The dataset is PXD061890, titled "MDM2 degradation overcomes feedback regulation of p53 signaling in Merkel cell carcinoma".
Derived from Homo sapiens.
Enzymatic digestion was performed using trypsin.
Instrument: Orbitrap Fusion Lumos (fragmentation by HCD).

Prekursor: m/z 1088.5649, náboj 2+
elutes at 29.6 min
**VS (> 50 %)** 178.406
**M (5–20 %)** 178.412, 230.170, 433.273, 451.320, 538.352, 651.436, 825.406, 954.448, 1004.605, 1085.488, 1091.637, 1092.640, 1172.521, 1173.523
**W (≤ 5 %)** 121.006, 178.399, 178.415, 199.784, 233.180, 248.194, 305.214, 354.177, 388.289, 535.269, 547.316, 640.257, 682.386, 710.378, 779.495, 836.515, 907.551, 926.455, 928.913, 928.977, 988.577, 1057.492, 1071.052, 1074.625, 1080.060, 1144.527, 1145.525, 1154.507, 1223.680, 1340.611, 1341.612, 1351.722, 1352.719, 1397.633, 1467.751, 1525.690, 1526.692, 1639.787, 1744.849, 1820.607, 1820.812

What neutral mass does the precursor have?
That works out to 2175.115 Da: (m/z − 1.00728) × 2.

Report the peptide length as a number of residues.
Length: 14 residues.

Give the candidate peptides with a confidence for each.
(+304.21)-QNYDEMSPAGQISK(+304.21) 0.99

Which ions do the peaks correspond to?
| m/z | ion |
|---|---|
| 305.214 | whole tag |
| 354.177 | int PAGQ |
| 433.273 | b1 |
| 451.320 | y1 |
| 538.352 | y2 |
| 547.316 | b2 |
| 651.436 | y3 |
| 682.386 | a3 |
| 710.378 | b3 |
| 779.495 | y4 |
| 825.406 | b4 |
| 836.515 | y5 |
| 907.551 | y6 |
| 926.455 | a5 |
| 954.448 | b5 |
| 1004.605 | y7 |
| 1057.492 | a6 |
| 1080.060 | prec-NH3++ |
| 1085.488 | b6 |
| 1091.637 | y8 |
| 1092.640 | y8 13C |
| 1144.527 | a7 |
| 1154.507 | b7-H2O |
| 1172.521 | b7 |
| 1173.523 | b7 13C |
| 1340.611 | b9 |
| 1351.722 | y10 |
| 1352.719 | y10 13C |
| 1397.633 | b10 |
| 1525.690 | b11 |

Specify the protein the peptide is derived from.
Golgin subfamily B member 1 (GOLGB1, Q14789), residues 961 to 974.